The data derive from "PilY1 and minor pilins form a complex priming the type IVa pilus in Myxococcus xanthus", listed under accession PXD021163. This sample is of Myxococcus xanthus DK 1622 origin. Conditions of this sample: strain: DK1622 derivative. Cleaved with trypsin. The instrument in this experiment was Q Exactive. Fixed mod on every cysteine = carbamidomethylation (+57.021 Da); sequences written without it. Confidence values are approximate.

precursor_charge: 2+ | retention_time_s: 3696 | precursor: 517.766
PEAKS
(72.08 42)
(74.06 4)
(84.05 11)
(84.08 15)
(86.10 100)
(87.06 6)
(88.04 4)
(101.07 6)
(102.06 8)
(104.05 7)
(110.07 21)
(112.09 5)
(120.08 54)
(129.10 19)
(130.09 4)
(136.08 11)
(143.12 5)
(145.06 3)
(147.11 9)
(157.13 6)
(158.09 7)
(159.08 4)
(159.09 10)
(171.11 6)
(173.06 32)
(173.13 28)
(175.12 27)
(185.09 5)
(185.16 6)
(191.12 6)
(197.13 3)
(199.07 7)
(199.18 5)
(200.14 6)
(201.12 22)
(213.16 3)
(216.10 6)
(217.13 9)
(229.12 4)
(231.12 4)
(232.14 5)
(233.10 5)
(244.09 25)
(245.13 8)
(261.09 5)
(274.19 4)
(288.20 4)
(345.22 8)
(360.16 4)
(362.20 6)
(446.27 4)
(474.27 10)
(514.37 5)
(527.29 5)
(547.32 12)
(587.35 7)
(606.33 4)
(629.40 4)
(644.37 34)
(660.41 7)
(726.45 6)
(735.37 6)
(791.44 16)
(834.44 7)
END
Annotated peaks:
175.12: y1 +R
232.14: y2 +G
345.22: y3 +L
474.27: y4 +E
587.35: y5 +L
644.37: y6 +G
791.44: y7 +F
173.06: b2 +DG
244.09: b3 +A
158.09: y1-NH3
88.04: a1
145.06: a2
216.10: a3
143.12: internal-GL-CO
171.11: internal-GL
84.05: imm. E-H2O
86.10: imm. L/I
102.06: imm. E
112.09: imm. R-NH3
120.08: imm. F
Rank 1: DGAFGLELGR
Estimated probability: 99%
Other candidates: nothing close
Modified residues: none
Monoisotopic mass: 1033.5193 Da
Bond coverage: 8 of 9
Observed mass: 1033.517 Da
Order taken from the database: D1-G2
Likely co-fragmented peptide: RLQELNAPDIIIR (3+, m/z 517.64): y2 288.20, y4 514.37, b4 527.29, y5 629.40, y6 726.45